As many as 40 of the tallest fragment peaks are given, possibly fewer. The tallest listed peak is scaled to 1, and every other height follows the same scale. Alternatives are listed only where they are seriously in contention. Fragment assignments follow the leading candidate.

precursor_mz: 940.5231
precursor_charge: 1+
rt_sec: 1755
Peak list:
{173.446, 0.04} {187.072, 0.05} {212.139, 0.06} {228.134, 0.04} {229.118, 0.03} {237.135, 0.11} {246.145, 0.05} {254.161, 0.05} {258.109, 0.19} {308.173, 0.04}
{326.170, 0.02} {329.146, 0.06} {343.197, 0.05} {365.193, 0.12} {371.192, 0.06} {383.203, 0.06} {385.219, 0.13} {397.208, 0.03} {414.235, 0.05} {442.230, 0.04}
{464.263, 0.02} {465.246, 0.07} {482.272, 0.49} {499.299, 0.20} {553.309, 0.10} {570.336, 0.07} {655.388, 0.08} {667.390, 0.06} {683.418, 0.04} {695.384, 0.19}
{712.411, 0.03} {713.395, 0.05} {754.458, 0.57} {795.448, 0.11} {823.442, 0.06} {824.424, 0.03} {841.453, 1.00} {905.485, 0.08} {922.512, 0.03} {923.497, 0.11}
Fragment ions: y2 +QV 246.145, y4 +PR 499.299, y5 +A 570.336, y6 +L 683.418, y7 +A 754.458, b2 +GE 187.072, b3 +A 258.109, b4 +L 371.192, b5 +A 442.230, b7 +PR 695.384, b8 +Q 823.442, y2-H2O 228.134, y4-NH3 482.272, y5-NH3 553.309, a4 343.197, a5 414.235, a7 667.390, a8 795.448, p-H2O 922.512, p-NH3 923.497, internal PR 254.161
Best candidate: GEALAPRQV, probability 99%
Chemical formula: C40H69N13O13 | Calculated monoisotopic mass: 939.5138 Da | Mass error: +2.2 ppm | Organism: Homo sapiens

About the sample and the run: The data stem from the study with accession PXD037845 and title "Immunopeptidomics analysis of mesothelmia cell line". The analysed material came from Homo sapiens. The spectra come from peptides that were not subjected to protease digestion. The mass spectrometer was Orbitrap Fusion.